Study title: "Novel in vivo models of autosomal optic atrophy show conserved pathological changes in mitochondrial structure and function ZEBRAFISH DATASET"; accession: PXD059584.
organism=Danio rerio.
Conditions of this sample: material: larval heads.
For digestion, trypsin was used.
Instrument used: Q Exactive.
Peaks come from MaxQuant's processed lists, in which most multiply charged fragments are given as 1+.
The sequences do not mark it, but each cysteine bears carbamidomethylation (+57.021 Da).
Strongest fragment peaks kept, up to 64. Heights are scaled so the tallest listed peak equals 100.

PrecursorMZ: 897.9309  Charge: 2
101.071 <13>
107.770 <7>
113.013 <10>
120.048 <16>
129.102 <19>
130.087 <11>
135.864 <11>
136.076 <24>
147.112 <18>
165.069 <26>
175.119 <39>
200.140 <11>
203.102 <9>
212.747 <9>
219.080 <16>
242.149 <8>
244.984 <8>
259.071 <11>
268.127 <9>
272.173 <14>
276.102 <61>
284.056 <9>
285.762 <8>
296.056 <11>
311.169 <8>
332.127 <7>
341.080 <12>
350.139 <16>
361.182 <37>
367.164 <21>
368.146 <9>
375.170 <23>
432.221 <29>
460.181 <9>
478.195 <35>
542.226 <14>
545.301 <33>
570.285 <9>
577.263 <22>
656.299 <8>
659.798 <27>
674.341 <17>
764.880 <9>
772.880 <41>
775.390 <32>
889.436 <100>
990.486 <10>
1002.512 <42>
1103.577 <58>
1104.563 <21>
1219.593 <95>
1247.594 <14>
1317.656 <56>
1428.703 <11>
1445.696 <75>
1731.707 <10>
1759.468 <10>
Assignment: TTM(ox)QVDTLNTELAGER (prob. 99%)
PTMs: oxidation on M3
Bonds covered: 13 of 15
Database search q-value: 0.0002
Source protein: Myosin-10 isoform X1 (myh10, A0A8M3BA62)
Organism: Danio rerio
Observed mass: 1793.847 Da
Order not fixed by the main ion series: G14-E15
Fragment annotation:
  175.119 y1 +R
  361.182 y3 +GE
  432.221 y4 +A
  545.301 y5 +L
  674.341 y6 +E
  775.390 y7 +T
  889.436 y8 +N
  1002.512 y9 +L
  1103.577 y10 +T
  1317.656 y12 +VD
  203.102 b2 +TT
  350.139 b3 +M(ox)
  478.195 b4 +Q
  577.263 b5 +V
  1428.703 y13-NH3
  332.127 b3-H2O
  460.181 b4-H2O
  242.149 internal LAG
  276.102 internal M(ox)Q
  375.170 internal M(ox)QV
  101.071 immonium Q